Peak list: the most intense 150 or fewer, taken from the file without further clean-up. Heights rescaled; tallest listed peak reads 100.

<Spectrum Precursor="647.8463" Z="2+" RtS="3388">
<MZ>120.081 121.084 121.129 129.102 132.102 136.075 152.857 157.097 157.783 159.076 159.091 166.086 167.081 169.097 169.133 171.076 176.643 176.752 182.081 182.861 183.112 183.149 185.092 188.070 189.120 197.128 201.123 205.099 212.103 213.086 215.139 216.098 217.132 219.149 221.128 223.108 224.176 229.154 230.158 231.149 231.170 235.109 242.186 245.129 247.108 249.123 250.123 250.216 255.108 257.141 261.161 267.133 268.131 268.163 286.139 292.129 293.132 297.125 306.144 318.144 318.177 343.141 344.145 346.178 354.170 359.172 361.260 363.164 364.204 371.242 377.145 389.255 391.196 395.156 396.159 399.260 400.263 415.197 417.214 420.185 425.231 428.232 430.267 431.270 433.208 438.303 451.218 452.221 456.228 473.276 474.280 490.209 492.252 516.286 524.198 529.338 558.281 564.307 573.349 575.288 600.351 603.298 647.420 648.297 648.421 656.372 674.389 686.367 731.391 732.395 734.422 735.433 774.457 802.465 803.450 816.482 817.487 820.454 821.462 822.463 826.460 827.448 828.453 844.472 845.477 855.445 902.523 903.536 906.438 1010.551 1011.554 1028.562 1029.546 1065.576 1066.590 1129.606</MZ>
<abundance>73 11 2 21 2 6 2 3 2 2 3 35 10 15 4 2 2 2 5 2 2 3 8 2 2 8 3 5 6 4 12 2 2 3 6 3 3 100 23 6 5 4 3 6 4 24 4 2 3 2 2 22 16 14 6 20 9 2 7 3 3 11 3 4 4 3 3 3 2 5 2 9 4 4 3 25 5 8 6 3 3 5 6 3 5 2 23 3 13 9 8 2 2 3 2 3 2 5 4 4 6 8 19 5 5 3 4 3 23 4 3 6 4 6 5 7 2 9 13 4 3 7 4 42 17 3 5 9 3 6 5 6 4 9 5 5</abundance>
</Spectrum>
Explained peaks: 166.09 = y1, 267.13 = y2, 354.17 = y3, 451.22 = y4, 564.31 = y5, 906.44 = y8, 242.19 = b2, 389.26 = b3, 600.35 = b5, 731.39 = b6, 844.47 = b7, 1028.56 = b9, 1129.61 = b10, 249.12 = y2-H2O, 433.21 = y4-H2O, 224.18 = b2-H2O, 371.24 = b3-H2O, 826.46 = b7-H2O, 827.45 = b7-NH3, 1010.55 = b9-H2O, 361.26 = a3, 816.48 = a7, 268.13 = int. PST-H2O, 286.14 = int. PST, 343.14 = int. PNM, 359.17 = int. FPN, 456.23 = int. PNML, 490.21 = int. FPNM, 120.08 = imm F, 121.08 = imm F isotope, 250.12 = y2-H2O isotope, 344.15 = int. PNM isotope, 452.22 = y4 isotope, 732.40 = b6 isotope, 817.49 = a7 isotope, 828.45 = b7-NH3 isotope, 845.48 = b7 isotope, 1011.55 = b9-H2O isotope
Best candidate: KLFPNMLPSTF - 99%
Modifications: none | Chemical formula: C62H95N13O15S | Monoisotopic mass: 1293.6791 Da | Cleavages seen: 8 of 10 | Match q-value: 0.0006 | From protein: Mitochondrial proton/calcium exchanger protein (LETM1, O95202) | Location: 230-240 | Protein's organism: Homo sapiens | Observed mass: 1293.678 Da | Specificity: one end was not made by the enzyme | Order not fixed by the main ion series: K1-L2, P4-N5

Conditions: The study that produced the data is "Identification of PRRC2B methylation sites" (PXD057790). The specimen is from Homo sapiens. Experimental condition: strain: HEK 293T; extract: chymotrypsin digest. Protease used: chymotrypsin. Fragmentation by HCD; spectra measured on Q Exactive.